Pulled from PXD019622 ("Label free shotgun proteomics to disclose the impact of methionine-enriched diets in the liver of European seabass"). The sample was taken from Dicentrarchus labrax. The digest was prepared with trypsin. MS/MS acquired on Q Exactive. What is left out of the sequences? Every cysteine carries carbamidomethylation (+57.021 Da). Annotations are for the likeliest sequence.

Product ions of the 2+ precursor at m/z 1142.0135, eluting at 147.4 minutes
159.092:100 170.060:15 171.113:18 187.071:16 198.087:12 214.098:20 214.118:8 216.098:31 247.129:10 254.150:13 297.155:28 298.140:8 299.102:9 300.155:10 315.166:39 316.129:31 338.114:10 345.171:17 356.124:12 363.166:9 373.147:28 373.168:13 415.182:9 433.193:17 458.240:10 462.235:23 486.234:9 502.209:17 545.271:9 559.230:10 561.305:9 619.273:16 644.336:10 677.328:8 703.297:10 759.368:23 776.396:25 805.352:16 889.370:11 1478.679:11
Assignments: y2 +LD (247.129), y4 +EG (433.193), y5 +W (619.273), y6 +W (805.352), b2 +NT (216.098), b3 +V (315.166), b4 +F (462.235), b6 +TN (677.328), b7 +V (776.396), b15 (1478.679), y4-H2O (415.182), b2-H2O (198.087), b3-H2O (297.155), b3-NH3 (298.140), b5-H2O (545.271), b7-NH3 (759.368), GL internal (171.113), GE internal (187.071), NV internal (214.118), EGL internal (300.155), WE internal (316.129), WW-CO internal (345.171), FTN internal (363.166), WW internal (373.168), WEGL internal (486.234), WWE internal (502.209), WWEG internal (559.230), immonium W (159.092)
Peptide: NTVFTNVGETSDGGVWWEGLD [high]
Modified residues: none
Theoretical neutral mass: 2282.0128 Da
Intensity explained: 77%
Cleavages seen: 9 of 20
Species: Dicentrarchus labrax
Measured neutral mass: 2282.012 Da
Order not shown by the fragments: N1-T2, T5-N6, G8-V15, E18-G19, L20-D21